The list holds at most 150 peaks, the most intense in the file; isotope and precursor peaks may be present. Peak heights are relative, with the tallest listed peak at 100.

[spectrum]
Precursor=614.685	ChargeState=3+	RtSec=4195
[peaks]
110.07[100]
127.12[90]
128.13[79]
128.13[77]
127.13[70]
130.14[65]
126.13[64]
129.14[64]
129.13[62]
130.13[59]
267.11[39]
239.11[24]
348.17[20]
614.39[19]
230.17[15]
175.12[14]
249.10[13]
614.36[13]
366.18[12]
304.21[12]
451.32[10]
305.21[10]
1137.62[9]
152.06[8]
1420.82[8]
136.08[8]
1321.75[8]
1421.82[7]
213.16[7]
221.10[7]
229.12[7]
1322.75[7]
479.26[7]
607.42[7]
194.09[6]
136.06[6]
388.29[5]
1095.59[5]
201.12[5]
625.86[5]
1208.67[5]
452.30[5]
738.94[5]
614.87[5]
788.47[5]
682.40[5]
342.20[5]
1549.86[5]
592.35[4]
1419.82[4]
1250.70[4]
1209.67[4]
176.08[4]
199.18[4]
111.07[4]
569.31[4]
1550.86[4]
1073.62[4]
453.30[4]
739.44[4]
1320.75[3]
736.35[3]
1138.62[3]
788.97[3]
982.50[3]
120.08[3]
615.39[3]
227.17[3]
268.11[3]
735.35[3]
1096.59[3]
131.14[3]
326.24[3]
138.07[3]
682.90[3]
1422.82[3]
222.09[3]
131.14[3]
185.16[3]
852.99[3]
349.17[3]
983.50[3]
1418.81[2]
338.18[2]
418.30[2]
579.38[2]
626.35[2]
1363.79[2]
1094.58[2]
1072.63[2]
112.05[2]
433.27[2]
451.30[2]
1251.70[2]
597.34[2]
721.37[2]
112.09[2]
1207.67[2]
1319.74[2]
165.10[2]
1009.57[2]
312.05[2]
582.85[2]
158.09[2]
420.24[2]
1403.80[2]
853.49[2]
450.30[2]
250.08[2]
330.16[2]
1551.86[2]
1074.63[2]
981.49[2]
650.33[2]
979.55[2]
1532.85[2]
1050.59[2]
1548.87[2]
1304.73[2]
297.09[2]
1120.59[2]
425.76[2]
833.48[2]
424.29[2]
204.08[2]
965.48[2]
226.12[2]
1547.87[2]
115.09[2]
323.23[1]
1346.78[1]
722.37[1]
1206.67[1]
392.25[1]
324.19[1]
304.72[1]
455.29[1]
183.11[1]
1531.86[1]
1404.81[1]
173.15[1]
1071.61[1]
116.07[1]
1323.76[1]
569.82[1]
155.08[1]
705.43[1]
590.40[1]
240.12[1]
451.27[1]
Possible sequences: {"HEVLLISAEQDK(+304.21)R": "almost certain, 99%"}
Modifications: a TMTpro tag on K12
Molecular formula: C74[13C]7H137N21[15N]2O25
Calculated mass: 1841.0332 Da
Matched intensity: 78%
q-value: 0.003
Protein match: Vigilin (HDLBP, Q00341)
Protein positions: 210-222
Organism: Homo sapiens
Neutral mass: 1841.033 Da
Residues whose order the peaks leave open: none
Identified fragments: immonium H 110.07 | immonium H isotope 111.07 | immonium R-NH3 112.09 | tag reporter 126.13 | tag reporter 127.12 | tag reporter 127.13 | tag reporter 128.13 | tag reporter 128.13 | tag reporter 129.13 | tag reporter 129.14 | tag reporter 130.13 | tag reporter 130.14 | tag reporter 131.14 | tag reporter 131.14 | y1-NH3 158.09 | y1 175.12 | int IS-H2O 183.11 | int VL-CO 185.16 | int LL-CO 199.18 | int IS 201.12 | int VL 213.16 | int LL 227.17 | int EV 229.12 | a2 239.11 | a2 isotope 240.12 | b2-H2O 249.10 | b2 267.11 | b2 isotope 268.11 | y2^2 304.21 | y2^2 isotope 304.72 | cleaved tag 305.21 | int EVL-H2O 324.19 | int VLL 326.24 | a3 338.18 | int EVL 342.20 | b3-H2O 348.17 | b3-H2O isotope 349.17 | b3 366.18 | y4^2 425.76 | a4 451.27 | int EVLL 455.29 | b4 479.26 | y7^2 569.31 | y7^2 isotope 569.82 | y2-NH3 590.40 | b5 592.35 | y2 607.42 | y8^2 625.86 | y8^2 isotope 626.35 | y9^2 682.40 | y9^2 isotope 682.90 | b6 705.43 | y10^2 738.94 | y10^2 isotope 739.44 | y11^2 788.47 | y11^2 isotope 788.97 | y4-NH3 833.48 | y12^2 852.99 | y12^2 isotope 853.49 | y5 979.55 | y6 1050.59 | b10 1120.59 | y7 1137.62 | y7 isotope 1138.62 | y8 1250.70 | y8 isotope 1251.70 | y9 1363.79

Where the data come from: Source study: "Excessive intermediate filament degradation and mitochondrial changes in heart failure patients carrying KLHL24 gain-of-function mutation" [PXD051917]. In terms of species, the sample is from Homo sapiens. Digestion was done with trypsin. The spectra come from Orbitrap Exploris 480, and fragmentation was by HCD.